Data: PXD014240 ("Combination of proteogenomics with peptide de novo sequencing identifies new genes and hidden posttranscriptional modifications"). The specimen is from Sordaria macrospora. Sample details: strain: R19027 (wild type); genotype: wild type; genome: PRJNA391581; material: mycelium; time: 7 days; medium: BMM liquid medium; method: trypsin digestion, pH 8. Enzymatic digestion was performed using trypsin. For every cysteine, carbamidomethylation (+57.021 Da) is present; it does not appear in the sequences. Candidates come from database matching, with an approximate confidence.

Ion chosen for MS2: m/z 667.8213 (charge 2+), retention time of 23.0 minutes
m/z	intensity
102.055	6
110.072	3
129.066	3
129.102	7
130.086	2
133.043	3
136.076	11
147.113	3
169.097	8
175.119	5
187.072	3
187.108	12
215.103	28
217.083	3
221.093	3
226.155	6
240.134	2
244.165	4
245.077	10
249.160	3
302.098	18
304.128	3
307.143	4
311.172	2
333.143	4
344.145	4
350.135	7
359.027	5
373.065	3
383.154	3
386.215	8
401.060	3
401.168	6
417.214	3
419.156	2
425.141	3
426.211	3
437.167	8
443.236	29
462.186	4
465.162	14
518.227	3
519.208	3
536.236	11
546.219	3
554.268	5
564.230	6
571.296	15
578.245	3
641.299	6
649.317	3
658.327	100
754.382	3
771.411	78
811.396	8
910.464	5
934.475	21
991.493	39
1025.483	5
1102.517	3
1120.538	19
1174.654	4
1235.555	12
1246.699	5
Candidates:
1) VDEGYISQGPNR, probability 99%
Monoisotopic mass: 1333.6262 Da
Precursor error: +1.4 ppm
Intensity explained: 80%
Species: Sordaria macrospora
Neutral mass: 1333.628 Da
Annotation:
y(6)	658.327
y(7)	771.411
y(9)	991.493
y(4)	443.236
b(2)	215.103
y(8)	934.475
y(10)	1120.538
int. DEG	302.098
y(5)	571.296
int. DEGY	465.162
a(2)	187.108
y(11)	1235.555
imm. Y	136.076
a(5)	536.236
int. DE	245.077
y(3)	386.215
int. EGY	350.135
y(6)-17	641.299
b(4)	401.168
imm. E	102.055
b(5)	564.230
y(1)	175.119
y(5)-17	554.268
b(3)	344.145
y(4)-17	426.211
b(4)-18	383.154
int. EG	187.072
y(7)-17	754.382
int. GY	221.093
int. DE-28	217.083
y(10)-18	1102.517
b(5)-18	546.219